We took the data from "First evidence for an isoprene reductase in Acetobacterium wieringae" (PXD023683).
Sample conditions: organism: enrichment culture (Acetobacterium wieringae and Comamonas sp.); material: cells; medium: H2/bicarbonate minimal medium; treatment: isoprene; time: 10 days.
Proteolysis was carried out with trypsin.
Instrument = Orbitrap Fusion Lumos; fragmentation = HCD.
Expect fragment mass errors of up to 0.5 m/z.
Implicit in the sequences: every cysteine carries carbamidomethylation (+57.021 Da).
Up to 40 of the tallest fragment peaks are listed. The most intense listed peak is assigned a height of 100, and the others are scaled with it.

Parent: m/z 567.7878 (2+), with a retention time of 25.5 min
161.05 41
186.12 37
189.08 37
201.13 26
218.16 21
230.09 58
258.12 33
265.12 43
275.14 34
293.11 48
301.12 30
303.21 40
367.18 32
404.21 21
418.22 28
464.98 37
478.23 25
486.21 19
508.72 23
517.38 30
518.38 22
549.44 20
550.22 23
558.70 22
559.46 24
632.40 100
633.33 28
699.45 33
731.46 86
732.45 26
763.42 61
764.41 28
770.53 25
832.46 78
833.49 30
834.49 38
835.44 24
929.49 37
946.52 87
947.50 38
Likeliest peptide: TSNTVDVDGVK [99%]
Formula: C46H79N13O20
Calculated monoisotopic mass: 1133.5564 Da
Explained intensity: 50%
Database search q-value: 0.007
Observed mass: 1133.561 Da
Order not fixed by the main ion series: T1-S2, D8-K11
Assigned peaks: 161.05 a2, 189.08 b2, 275.14 a3, 303.21 y3 or b3, 404.21 b4, 418.22 y4, 486.21 b5-NH3, 517.38 y5, 558.70 precursor-H2O^2+, 632.40 y6, 633.33 y6 13C, 731.46 y7, 732.45 y7 13C, 832.46 y8, 833.49 y8 13C, 946.52 y9, 947.50 y9 13C